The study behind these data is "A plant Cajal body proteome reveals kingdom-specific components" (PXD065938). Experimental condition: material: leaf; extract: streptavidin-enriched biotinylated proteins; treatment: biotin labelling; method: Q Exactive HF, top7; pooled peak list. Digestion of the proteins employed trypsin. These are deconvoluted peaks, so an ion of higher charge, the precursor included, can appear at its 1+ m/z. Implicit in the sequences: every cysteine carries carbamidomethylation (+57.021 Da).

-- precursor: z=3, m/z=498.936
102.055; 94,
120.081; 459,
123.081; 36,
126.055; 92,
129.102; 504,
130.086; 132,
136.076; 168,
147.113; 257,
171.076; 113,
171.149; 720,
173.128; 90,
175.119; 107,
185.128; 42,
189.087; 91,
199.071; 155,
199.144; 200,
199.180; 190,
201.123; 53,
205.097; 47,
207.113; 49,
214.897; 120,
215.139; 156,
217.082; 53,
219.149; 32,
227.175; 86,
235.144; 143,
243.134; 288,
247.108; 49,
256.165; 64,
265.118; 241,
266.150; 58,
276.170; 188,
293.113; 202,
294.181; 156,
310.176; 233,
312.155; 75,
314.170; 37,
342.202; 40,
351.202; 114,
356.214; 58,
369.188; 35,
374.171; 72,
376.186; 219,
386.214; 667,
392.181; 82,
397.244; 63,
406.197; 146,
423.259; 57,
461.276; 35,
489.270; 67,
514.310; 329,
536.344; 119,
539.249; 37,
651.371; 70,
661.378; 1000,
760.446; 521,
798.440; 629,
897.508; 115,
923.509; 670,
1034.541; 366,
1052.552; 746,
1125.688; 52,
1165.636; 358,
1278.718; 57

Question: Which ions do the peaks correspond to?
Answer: a1 at 102.055 | immonium F at 120.081 | immonium Y at 136.076 | int. SL-CO at 173.128 | y1 at 175.119 | a2 at 189.087 | b2-H2O at 199.071 | int. LI-CO at 199.180 | int. SL at 201.123 | int. IE-CO at 215.139 | b2 at 217.082 | int. LI at 227.175 | int. IE at 243.134 | int. EY-CO at 265.118 | int. FK at 276.170 | int. EY at 293.113 | b3-H2O at 312.155 | y3-NH3 at 369.188 | int. EYV-H2O at 374.171 | y3 at 386.214 | int. EYV at 392.181 | int. IEY at 406.197 | y4 at 514.310 | int. EYVF at 539.249 | y5 at 661.378 | y6 at 760.446 | y7 at 923.509 | y8-H2O at 1034.541 | y8 at 1052.552 | y9 at 1165.636 | y10 at 1278.718

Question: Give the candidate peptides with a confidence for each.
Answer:
1) ESLIEYVFKPNR	confident

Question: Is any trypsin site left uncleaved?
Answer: None were missed.